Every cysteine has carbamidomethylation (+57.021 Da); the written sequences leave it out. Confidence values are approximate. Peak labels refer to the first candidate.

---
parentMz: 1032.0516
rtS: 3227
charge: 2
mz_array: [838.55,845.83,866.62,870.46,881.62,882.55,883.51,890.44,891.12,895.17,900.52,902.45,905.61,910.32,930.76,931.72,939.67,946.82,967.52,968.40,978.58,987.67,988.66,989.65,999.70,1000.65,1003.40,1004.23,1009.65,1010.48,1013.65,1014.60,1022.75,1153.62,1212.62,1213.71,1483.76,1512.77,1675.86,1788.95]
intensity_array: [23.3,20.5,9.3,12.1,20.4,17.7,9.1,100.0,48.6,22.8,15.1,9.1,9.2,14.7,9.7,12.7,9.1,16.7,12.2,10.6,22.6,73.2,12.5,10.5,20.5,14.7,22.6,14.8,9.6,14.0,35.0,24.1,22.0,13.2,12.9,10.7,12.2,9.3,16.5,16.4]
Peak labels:
ion	m/z
y8+	910.32
y13+	1483.76
y16++ +PQA	890.44
b11+	1153.62
b14+ +DED	1512.77
b15+ +Y	1675.86
b15++	838.55
b16+ +L	1788.95
b16++	895.17
b18++ +GQ	987.67
ID: GIIPQAPLHLLDEDYLGQA
Posterior probability: 90%
PTMs: none
Bonds covered: 7 of 18
Specificity: one end was not made by the enzyme
Stretches of unproven order: G1-I3, P4-A6, P7-L11, D12-D14, G17-Q18

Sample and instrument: Synthetic tryptic peptide pools, 1 h LC gradient, Orbitrap Fusion Lumos, DDA with HCD, ion trap CID, ETD fragmentation methods. The spectra were recorded with CID fragmentation. Fragments were measured at unit resolution, so match them within 0.5 m/z. No biological sample was used; the peptides were synthesised.